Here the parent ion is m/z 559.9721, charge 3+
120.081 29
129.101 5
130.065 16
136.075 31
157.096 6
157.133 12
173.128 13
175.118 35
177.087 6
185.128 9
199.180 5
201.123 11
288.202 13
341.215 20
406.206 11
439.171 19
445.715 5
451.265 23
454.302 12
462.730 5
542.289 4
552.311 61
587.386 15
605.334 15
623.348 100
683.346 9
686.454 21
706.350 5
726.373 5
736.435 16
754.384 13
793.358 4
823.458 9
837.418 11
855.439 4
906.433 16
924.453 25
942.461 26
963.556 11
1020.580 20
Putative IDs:
1) LLDH(+57.02)FATSIATYLR (confidence 40%)
2) (+57.02)-LLDHFATSIATYLR (confidence 20%)
3) LLD(+57.02)HFATSIATYLR (confidence 10%)
Localization is not certain.
Ion assignments for the first candidate: 623.348 (y5), 552.311 (y4), 175.118 (y1), 136.075 (imm Y), 120.081 (imm F), 942.461 (b8), 924.453 (b8-H2O), 451.265 (y3), 736.435 (y6), 605.334 (y5-H2O), 173.128 (internal SI-CO), 754.384 (b6), 288.202 (y2), 157.133 (internal IA-CO), 201.123 (internal SI), 837.418 (b7-H2O), 823.458 (y7), 683.346 (b5), 185.128 (internal IA), 199.180 (a2), 462.730 (b8-H2O^2), 726.373 (y12^2), 855.439 (b7)

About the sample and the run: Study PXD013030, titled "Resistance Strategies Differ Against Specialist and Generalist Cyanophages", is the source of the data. Experimental condition: organism: Synechococcus; treatment: cyanophage infection. Digestion: trypsin. The instrument in this experiment was Q Exactive; ions were fragmented by HCD.